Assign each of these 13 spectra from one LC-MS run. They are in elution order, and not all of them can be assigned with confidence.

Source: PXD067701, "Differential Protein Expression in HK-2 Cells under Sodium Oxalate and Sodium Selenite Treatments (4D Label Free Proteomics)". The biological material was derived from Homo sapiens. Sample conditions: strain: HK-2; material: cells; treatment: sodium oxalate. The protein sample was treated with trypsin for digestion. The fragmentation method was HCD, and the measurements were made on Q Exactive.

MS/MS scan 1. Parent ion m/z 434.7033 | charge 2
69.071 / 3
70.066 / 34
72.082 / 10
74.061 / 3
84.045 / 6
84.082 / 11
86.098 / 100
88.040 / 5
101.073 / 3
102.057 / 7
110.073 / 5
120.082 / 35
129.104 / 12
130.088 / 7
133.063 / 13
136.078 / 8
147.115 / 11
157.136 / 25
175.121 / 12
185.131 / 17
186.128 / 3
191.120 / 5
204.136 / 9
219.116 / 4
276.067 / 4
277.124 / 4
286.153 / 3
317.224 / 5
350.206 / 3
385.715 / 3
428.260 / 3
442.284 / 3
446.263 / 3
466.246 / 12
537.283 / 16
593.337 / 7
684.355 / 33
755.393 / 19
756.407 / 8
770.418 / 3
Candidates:
  DC[+57.0215]FELGK (85%)
Modifications: carbamidomethylation on C2
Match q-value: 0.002
Protein match: Prolyl 4-hydroxylase subunit alpha-1 (P4HA1, P13674)
Location: 166-172
Order not fixed by the main ion series: D1-C2
Fragment matches: immonium E-H2O 84.045 | immonium K-NH3 84.082 | immonium L/I 86.098 | a1 88.040 | immonium E 102.057 | immonium F 120.082 | y1-H2O 129.104 | y1-NH3 130.088 | y1 147.115 | y2 204.136 | b2 276.067 | y3 317.224 | y4-H2O 428.260 | y4 446.263 | y5 593.337

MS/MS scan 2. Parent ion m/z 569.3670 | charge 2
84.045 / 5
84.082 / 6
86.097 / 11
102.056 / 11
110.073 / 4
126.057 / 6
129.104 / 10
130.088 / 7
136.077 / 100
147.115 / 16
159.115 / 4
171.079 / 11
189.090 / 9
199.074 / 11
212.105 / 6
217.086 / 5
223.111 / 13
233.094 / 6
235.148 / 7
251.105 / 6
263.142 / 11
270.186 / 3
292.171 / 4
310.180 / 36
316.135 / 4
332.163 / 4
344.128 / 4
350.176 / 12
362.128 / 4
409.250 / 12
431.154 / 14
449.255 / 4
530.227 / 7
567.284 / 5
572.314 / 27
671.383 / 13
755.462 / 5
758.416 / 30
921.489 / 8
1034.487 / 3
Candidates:
  VGLIQLNRPK (25%)
Fragment matches: immonium Q-NH3 84.045 | immonium K-NH3 84.082 | immonium L/I 86.097 | a2 129.104 | y1-NH3 130.088 | y1 147.115 | b3 270.186 | y6 755.462

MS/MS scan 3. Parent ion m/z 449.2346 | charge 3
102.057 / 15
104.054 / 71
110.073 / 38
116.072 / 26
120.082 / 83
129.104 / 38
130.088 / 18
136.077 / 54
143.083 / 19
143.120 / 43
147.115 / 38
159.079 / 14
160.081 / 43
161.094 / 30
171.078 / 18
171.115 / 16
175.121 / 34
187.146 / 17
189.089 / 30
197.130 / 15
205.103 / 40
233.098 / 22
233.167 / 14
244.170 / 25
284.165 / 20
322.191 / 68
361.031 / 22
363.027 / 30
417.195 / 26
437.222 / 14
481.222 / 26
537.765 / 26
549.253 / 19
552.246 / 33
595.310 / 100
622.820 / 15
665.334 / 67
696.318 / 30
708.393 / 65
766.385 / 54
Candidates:
  TGLLGAHFVC[+57.0215]DR (99%)
Modifications: carbamidomethylation on C10
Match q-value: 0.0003
Protein match: Cytochrome b-c1 complex subunit 1, mitochondrial (UQCRC1, P31930)
Location: 351-362
Order not fixed by the main ion series: G5-A6, V9-D11
Fragment matches: immonium H 110.073 | immonium F 120.082 | b2 159.079 | y1 175.121 | a3 244.170 | y6^2 417.195 | y8^2 481.222 | y9^2 537.765 | y4 549.253 | y11^2 622.820 | y5 696.318

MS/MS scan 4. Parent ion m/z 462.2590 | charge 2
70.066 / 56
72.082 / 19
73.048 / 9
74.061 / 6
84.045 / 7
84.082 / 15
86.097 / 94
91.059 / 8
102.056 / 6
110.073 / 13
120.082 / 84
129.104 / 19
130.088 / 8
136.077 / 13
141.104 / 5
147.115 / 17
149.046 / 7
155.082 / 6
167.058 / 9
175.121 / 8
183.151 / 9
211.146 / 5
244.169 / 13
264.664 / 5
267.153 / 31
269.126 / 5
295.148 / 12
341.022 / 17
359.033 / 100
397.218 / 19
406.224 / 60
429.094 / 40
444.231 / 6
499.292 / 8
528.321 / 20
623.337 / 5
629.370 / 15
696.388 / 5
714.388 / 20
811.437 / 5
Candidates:
  FFTPGNLK (55%)
Fragment matches: immonium P 70.066 | immonium T 74.061 | immonium K-NH3 84.082 | immonium L/I 86.097 | immonium F 120.082 | y1-H2O 129.104 | y1-NH3 130.088 | y1 147.115 | int PG 155.082 | y5^2 264.664 | a2 267.153 | int PGN 269.126 | b2 295.148 | y5 528.321 | y6 629.370

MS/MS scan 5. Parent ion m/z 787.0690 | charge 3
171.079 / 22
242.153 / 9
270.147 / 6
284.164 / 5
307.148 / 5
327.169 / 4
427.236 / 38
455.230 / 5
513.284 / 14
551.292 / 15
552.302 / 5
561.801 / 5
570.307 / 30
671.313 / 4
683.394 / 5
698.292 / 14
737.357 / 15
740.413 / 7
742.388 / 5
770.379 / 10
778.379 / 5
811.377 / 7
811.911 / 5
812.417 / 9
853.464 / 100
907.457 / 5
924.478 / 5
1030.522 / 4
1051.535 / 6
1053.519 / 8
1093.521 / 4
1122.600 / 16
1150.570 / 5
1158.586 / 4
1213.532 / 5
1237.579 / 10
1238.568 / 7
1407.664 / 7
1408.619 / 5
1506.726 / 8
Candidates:
  GEP[+15.9949]GPP[+15.9949]GLP[+15.9949]GSVGSP[+15.9949]GVP[+15.9949]GIGPP[+15.9949]GAR (35%)
Fragment matches: int P[+15.9949]G 171.079 | int P[+15.9949]GV 270.147 | int P[+15.9949]GL 284.164 | int GVP[+15.9949]G 327.169 | y9^2 427.236 | y5 513.284 | int P[+15.9949]GPP[+15.9949]GL 551.292 | y12^2 561.801 | y6 570.307 | y7 683.394 | b8 737.357 | y8 740.413 | y18^2 811.911 | y18^2 M+1 812.417 | y9 853.464 | y23^2 1030.522 | b12 1093.521 | y12 1122.600 | b13 1150.570 | b14 1237.579 | b16 1407.664 | b17 1506.726

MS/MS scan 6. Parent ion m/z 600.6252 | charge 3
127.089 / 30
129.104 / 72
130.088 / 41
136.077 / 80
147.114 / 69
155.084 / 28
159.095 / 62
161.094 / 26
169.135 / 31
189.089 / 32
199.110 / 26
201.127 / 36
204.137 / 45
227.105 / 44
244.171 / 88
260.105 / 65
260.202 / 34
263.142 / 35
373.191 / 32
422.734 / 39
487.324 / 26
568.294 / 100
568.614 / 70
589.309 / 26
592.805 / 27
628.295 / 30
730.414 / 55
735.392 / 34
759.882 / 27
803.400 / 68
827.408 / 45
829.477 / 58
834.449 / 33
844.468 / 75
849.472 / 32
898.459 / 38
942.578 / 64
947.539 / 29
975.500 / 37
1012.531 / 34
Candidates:
  GAVWTGDNTAEWDHLK (65%)
Fragment matches: y1-H2O 129.104 | y1-NH3 130.088 | y1 147.114 | y2 260.202 | y6 827.408 | y7 898.459

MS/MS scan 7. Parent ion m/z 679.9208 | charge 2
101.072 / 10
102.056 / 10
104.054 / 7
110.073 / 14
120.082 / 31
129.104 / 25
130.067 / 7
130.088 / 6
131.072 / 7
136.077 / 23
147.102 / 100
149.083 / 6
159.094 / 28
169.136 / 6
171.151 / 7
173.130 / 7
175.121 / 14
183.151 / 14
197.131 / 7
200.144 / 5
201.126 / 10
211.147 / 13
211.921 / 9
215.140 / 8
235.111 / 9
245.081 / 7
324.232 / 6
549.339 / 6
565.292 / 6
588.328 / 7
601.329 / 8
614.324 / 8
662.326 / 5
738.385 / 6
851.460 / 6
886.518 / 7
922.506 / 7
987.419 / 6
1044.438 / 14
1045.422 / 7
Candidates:
  PLLLALHGPSGVGK (90%)
Modifications: none
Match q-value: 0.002
Protein match: Torsin-4A (TOR4A, Q9NXH8)
Location: 187-200
Order not fixed by the main ion series: P1-L2, G8-K14
Fragment matches: immonium H 110.073 | y1-NH3 130.088 | a2 183.151 | b2 211.147 | b3 324.232 | y7 601.329 | y8 738.385 | y9 851.460 | y10 922.506

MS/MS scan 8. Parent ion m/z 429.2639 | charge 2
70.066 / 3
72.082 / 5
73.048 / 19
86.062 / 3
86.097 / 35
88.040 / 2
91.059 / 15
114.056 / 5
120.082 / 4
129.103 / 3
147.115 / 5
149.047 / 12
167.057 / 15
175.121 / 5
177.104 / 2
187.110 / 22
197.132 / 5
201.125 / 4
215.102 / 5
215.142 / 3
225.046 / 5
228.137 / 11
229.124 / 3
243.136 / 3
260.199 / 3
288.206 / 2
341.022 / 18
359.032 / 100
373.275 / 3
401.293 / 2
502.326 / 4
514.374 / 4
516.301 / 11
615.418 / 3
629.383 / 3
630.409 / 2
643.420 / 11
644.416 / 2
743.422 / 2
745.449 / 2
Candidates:
  DVELLLR (80%)
Fragment matches: immonium V 72.082 | immonium L/I 86.097 | a1 88.040 | y1 175.121 | a2 187.110 | b2 215.102 | y2 288.206 | y3 401.293 | y4 514.374 | y5 643.420

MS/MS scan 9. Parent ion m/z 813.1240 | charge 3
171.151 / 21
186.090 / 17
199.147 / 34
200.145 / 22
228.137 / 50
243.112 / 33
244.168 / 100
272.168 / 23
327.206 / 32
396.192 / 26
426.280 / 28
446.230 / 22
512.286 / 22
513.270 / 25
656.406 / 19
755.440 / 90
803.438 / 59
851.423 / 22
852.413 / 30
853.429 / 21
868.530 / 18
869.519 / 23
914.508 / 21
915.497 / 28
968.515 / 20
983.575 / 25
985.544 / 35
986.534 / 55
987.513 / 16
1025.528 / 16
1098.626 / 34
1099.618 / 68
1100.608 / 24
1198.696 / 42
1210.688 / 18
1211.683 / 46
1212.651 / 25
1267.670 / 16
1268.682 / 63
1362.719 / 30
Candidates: unidentified

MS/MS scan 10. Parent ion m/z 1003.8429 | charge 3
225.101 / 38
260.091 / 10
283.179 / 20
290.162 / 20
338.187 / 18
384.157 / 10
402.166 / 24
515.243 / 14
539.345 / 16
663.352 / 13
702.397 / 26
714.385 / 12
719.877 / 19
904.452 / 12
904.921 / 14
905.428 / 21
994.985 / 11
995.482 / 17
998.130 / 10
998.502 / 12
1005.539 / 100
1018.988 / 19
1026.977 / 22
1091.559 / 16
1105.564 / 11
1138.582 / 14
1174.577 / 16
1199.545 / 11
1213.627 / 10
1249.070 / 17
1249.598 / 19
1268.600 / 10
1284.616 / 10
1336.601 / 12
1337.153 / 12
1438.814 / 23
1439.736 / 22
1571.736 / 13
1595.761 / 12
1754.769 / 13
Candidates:
  HSLPDLPYDYGALEPHINAQIMQLHH (60%)
Fragment matches: b2 225.101 | b3 338.187 | b6 663.352 | y12^2 719.877 | y9 1091.559 | b14 1571.736

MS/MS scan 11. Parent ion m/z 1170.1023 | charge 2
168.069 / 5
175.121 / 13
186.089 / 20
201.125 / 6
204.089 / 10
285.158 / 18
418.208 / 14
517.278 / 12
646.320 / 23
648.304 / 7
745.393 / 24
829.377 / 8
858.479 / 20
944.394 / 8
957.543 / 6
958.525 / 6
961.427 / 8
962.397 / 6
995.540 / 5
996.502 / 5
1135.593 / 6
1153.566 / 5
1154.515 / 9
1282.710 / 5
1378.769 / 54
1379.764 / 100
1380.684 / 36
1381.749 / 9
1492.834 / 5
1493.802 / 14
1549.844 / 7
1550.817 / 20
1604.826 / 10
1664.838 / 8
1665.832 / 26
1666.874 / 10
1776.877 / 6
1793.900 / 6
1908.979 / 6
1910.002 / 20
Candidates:
  GQVFDQNGNPLPN[+0.9840]VIVEVQDR (70%)
  GQVFDQN[+0.9840]GNPLPNVIVEVQDR (15%)
  GQVFDQNGN[+0.9840]PLPNVIVEVQDR (5%)
The site of the modification is ambiguous.
Protein match: Carboxypeptidase M (CPM, P14384)
Location: 317-337
Fragment matches (best match): y1 175.121 | b2 186.089 | b3 285.158 | y3 418.208 | y4 517.278 | y5 646.320 | y6 745.393 | y7 858.479 | y8 957.543 | y11 1282.710 | y12 1379.764 | y13 1493.802 | y14 1550.817

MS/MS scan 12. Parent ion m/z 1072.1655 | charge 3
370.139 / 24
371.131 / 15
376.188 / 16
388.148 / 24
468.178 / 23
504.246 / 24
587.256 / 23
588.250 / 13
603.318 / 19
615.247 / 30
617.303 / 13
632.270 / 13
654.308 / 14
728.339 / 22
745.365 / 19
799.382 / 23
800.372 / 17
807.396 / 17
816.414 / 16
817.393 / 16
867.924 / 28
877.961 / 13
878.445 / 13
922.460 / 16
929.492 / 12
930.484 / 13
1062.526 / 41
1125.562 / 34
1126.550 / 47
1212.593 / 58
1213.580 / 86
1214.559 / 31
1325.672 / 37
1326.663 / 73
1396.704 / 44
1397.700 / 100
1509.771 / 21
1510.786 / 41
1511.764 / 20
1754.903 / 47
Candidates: unknown

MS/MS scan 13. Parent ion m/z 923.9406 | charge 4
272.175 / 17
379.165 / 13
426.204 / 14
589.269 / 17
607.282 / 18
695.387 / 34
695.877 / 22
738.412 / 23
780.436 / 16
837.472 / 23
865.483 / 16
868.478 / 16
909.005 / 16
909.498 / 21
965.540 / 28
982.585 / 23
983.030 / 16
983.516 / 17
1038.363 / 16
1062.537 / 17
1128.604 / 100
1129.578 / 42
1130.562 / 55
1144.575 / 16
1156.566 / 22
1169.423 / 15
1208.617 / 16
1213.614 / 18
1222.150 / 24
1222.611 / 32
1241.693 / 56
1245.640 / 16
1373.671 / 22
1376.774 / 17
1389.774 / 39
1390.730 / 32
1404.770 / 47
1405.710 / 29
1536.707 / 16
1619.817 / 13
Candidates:
  C[+57.0215]YSNDAPDDMVLGMC[+57.0215]FSGLGIPVTHSPLFHQAR (60%)
Fragment matches: y14^2 780.436 | y16^2 865.483 | y7 868.478 | y17^2 909.005 | b9 1038.363 | y19^2 1062.537 | y21^2 1156.566